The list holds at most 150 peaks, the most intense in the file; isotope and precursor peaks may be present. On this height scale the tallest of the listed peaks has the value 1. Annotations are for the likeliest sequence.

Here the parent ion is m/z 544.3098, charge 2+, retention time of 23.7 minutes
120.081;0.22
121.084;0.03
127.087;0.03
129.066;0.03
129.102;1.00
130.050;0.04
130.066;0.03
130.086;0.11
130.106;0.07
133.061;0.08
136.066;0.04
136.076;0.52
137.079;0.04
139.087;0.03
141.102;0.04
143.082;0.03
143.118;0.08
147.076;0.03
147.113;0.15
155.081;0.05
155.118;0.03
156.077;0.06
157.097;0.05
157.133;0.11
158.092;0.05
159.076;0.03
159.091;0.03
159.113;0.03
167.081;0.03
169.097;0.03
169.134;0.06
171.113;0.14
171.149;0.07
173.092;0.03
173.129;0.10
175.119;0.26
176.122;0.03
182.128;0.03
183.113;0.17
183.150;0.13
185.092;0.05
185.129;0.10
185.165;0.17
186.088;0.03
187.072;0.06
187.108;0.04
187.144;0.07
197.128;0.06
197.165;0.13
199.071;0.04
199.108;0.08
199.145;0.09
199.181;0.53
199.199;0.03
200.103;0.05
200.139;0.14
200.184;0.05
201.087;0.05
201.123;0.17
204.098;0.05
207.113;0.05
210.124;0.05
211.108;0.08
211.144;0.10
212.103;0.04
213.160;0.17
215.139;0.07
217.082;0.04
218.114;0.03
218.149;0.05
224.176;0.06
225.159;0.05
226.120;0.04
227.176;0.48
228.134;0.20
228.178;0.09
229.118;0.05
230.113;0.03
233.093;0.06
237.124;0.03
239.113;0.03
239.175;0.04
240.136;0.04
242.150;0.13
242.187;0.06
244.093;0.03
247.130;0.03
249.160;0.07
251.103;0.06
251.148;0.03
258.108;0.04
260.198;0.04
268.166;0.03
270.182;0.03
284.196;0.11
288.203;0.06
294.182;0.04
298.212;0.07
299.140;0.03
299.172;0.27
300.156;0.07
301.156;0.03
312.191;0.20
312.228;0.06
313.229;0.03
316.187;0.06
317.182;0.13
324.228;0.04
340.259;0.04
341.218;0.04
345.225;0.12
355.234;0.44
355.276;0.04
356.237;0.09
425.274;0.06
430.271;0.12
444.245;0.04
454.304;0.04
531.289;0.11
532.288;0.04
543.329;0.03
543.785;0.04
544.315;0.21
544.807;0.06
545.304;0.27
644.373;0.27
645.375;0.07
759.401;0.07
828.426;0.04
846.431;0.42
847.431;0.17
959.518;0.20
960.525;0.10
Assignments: 175.119 -> y1 +R | 288.203 -> y2 +I | 345.225 -> y3 +G | 531.289 -> y5 +GE | 644.373 -> y6 +I | 759.401 -> y7 +D | 846.431 -> y8 +S | 959.518 -> y9 +L | 242.187 -> b2 +KL | 444.245 -> b4 +SD | 158.092 -> y1-NH3 | 828.426 -> y8-H2O | 224.176 -> b2-H2O | 225.159 -> b2-NH3 | 312.191 -> b3-NH3 | 176.122 -> y1 iso1 | 532.288 -> y5 iso1 | 645.375 -> y6 iso1 | 847.431 -> y8 iso1 | 960.525 -> y9 iso1
Putative IDs: {"KLSDIGEGIR": "firm"}
Elemental formula: C46H82N14O16
Precursor mass error: +1.6 ppm
Explained intensity: 19%
Cleavages seen: 8 of 9
From protein: Lipoamide acyltransferase component of branched-chain alpha-keto acid dehydrogenase complex, mitochondrial (Dbt, P53395)
Location: 68-77
Organism: Mus musculus

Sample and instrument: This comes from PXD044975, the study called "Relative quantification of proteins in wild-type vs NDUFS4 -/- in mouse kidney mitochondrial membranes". The sample was taken from Mus musculus. Recorded for this sample: material: kidney mitochondrial membranes; genotype: Ndufs4 knockout (-/-); health: Leigh syndrome model; time: age 4-5 weeks. Proteolytic enzyme: trypsin. MS2 spectra: HCD, acquired on Q Exactive HF.